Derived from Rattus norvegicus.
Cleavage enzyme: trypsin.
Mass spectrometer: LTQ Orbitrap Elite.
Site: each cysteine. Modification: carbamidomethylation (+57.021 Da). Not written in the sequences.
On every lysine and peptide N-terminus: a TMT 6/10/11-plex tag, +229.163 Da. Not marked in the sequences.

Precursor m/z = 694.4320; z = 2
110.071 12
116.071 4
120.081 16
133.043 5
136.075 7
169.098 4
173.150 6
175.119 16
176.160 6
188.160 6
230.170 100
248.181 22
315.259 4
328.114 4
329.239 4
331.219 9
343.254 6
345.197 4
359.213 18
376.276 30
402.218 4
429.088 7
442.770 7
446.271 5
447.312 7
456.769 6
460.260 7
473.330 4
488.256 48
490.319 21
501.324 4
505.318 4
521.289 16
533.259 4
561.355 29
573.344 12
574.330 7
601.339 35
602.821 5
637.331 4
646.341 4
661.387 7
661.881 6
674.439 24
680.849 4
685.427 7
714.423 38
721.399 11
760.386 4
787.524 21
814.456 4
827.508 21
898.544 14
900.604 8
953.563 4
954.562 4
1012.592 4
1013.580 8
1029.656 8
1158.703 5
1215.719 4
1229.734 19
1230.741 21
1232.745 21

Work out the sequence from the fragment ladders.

The precursor ion (m/z 694.4320, charge 2+) has a neutral mass of 1386.849 Da.

Series: y; read from: C-terminus; start: water plus a proton (19.018):
y1 376.276: +357.258 = K(+229.16)
y2 490.319: +114.043 = N
y3 561.355: +71.036 = A
y4 674.439: +113.084 = L/I
y5 787.524: +113.085 = L/I
y6 900.604: +113.080 = L/I
y7 1029.656: +129.052 = E
Final y -> MH+: 358.20 = E with the terminal +229.16

b series, N-terminal residue first, counted from a proton (1.007):
b1 359.213: +358.206 = E with the terminal +229.16
b2 488.256: +129.043 = E
b3 601.339: +113.083 = L/I
b4 714.423: +113.084 = L/I
b5 827.508: +113.085 = L/I
b6 898.544: +71.036 = A
b7 1012.592: +114.048 = N
How far from the last b ion to MH+ minus water? 357.25 = K(+229.16)

Sequence matched: EEILLANK (theoretical mass 1386.849 Da). The ladders do not distinguish L from I.

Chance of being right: 99%
Matched peaks:
230.170 cleaved tag
331.219 a(1)
359.213 b(1)
376.276 y(1)
460.260 a(2)
488.256 b(2)
490.319 y(2)
561.355 y(3)
573.344 a(3)
601.339 b(3)
674.439 y(4)
685.427 p-H2O 2+
714.423 b(4)
787.524 y(5)
827.508 b(5)
898.544 b(6)
900.604 y(6)
1012.592 b(7)
1029.656 y(7)